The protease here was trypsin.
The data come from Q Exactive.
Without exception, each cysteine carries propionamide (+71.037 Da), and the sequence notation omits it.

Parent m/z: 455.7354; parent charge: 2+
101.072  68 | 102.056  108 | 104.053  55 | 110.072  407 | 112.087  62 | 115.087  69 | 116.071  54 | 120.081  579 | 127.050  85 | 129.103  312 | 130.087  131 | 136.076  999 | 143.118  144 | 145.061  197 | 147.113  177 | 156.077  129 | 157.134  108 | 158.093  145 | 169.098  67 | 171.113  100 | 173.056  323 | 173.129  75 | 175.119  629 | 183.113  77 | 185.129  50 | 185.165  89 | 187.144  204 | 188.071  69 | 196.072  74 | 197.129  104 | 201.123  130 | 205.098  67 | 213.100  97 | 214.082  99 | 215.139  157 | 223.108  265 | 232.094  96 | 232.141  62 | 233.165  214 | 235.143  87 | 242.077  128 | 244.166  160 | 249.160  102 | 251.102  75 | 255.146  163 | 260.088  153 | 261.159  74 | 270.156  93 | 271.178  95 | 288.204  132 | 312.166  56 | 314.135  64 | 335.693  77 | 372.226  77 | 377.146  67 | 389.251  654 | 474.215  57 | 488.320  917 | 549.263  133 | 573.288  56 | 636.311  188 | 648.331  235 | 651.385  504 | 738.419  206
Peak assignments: {"y1 +R": 175.119, "y2 +L": 288.204, "y3 +T": 389.251, "y4 +V": 488.320, "y5 +Y": 651.385, "y6 +S": 738.419, "b2 +DG": 173.056, "b3 +S": 260.088, "y1-NH3": 158.093, "y2-NH3": 271.178, "y3-NH3": 372.226, "b3-H2O": 242.077, "a2": 145.061, "a3": 232.094, "internal VT-CO": 173.129, "internal VT-H2O": 183.113, "internal TL-CO": 187.144, "internal TL-H2O": 197.129, "internal VT": 201.123, "internal TL": 215.139, "internal SY-CO": 223.108, "internal SY": 251.102, "R-NH3 immonium": 112.087, "Y immonium": 136.076}
ID: DGSYVTLR
Conf.: 0.99
Precursor mass error: +0.7 ppm | Share of listed intensity explained: 56% | Bond coverage: 6 of 7 | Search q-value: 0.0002 | Observed mass: 909.456 Da